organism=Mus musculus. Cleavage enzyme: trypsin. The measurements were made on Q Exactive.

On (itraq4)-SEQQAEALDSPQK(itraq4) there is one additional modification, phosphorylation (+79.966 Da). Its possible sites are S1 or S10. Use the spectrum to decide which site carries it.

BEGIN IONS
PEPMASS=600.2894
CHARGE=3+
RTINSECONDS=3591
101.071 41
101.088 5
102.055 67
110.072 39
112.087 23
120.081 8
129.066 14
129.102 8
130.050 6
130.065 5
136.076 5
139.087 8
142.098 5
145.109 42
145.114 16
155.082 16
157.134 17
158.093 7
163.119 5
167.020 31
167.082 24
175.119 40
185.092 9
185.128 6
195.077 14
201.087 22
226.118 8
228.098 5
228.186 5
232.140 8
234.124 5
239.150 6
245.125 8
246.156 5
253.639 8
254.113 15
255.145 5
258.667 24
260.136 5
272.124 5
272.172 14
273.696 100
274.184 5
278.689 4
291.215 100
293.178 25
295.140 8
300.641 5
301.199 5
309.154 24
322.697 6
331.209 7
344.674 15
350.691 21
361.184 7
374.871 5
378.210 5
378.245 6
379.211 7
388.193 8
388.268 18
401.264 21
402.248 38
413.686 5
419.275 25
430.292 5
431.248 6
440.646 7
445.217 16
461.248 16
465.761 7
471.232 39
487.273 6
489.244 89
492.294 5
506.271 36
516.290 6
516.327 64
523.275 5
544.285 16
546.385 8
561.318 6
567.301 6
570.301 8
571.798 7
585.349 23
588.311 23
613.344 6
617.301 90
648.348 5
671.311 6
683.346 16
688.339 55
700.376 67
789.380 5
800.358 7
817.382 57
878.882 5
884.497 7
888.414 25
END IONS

b(3) at 489.244, b(4) at 617.301 and b(6) at 817.382 can be matched with the modification on S10, but not with it on S1. The site turns out to be S10: (itraq4)-SEQQAEALDS(ph)PQK(itraq4).

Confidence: 99%
Marked peaks: 291.215 = y(1) | 419.275 = y(2) | 516.327 = y(3) | 258.667 = y(3)++ | 232.140 = b(1) | 361.184 = b(2) | 489.244 = b(3) | 617.301 = b(4) | 688.339 = b(5) | 817.382 = b(6) | 888.414 = b(7) | 401.264 = y(2)-H2O | 402.248 = y(2)-NH3 | 585.349 = y(4)-H3PO4 | 293.178 = y(4)-H3PO4++ | 700.376 = y(5)-H3PO4 | 350.691 = y(5)-H3PO4++ | 884.497 = y(7)-H3PO4 | 471.232 = b(3)-H2O | 671.311 = b(5)-NH3 | 800.358 = b(6)-NH3 | 461.248 = a(3) | 157.134 = internal AL-CO | 185.128 = internal AL | 201.087 = internal AE | 226.118 = internal PQ | 254.113 = internal AEA-H2O | 272.124 = internal AEA | 101.071 = immonium Q | 102.055 = immonium E | 145.109 = cleaved tag